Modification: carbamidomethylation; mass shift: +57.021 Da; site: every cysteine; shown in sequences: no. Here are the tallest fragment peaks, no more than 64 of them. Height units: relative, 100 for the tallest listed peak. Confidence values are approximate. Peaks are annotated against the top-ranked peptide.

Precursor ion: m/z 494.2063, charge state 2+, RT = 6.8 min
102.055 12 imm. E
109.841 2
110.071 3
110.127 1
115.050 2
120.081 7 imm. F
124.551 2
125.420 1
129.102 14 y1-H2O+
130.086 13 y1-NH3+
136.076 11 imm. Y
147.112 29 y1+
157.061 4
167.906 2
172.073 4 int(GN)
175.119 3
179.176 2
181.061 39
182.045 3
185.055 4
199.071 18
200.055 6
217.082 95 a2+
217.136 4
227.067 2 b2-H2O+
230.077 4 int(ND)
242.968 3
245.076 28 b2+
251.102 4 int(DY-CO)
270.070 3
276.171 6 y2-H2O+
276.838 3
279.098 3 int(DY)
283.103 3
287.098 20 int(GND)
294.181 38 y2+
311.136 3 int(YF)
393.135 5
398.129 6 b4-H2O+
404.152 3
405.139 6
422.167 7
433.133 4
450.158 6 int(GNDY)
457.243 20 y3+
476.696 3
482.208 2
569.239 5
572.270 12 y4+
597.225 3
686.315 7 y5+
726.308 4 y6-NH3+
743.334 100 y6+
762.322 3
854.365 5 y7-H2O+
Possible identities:
  DEGNDYFK	0.99
Molecular formula: C43H58N10O17 | Theoretical neutral mass: 986.3981 Da | Precursor mass error: -0.1 ppm | Share of listed intensity explained: 75% | Bonds covered: 6 of 7

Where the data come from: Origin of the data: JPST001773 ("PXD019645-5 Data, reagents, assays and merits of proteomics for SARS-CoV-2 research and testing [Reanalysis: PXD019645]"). The protease here was trypsin. Which instrument? Orbitrap Fusion Lumos.